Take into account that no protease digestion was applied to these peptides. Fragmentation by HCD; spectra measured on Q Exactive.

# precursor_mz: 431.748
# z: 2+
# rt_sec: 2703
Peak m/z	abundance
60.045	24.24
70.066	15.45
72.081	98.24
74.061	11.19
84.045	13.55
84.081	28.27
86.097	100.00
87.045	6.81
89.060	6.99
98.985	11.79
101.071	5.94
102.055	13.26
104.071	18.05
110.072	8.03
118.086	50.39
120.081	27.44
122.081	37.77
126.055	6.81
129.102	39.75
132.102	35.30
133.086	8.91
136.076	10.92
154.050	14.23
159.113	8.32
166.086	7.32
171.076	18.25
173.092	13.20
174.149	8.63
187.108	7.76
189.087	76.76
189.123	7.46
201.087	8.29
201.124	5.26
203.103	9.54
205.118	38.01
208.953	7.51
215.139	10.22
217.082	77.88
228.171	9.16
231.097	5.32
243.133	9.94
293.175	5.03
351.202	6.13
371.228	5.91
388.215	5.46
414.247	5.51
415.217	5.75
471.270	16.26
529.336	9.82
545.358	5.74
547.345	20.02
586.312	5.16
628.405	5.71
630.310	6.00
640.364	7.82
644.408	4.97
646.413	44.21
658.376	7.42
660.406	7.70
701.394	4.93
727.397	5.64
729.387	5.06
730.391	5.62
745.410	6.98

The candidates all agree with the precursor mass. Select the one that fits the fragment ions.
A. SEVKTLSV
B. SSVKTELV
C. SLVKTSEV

Which one? A, SEVKTLSV.

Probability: 0.99
Peak identities:
y1: 118.09
y2: 205.12
y5: 547.35
y6: 646.41
b2: 217.08
b6: 658.38
b7: 745.41
y2-H2O: 187.11
y5-H2O: 529.34
y6-H2O: 628.41
b6-H2O: 640.36
b7-H2O: 727.40
a1: 60.05
a2: 189.09
internal-LS: 201.12
internal-TL: 215.14
internal-VK: 228.17
imm(V): 72.08
imm(T): 74.06
imm(E-H2O): 84.05
imm(K-NH3): 84.08
imm(L/I): 86.10
imm(E): 102.06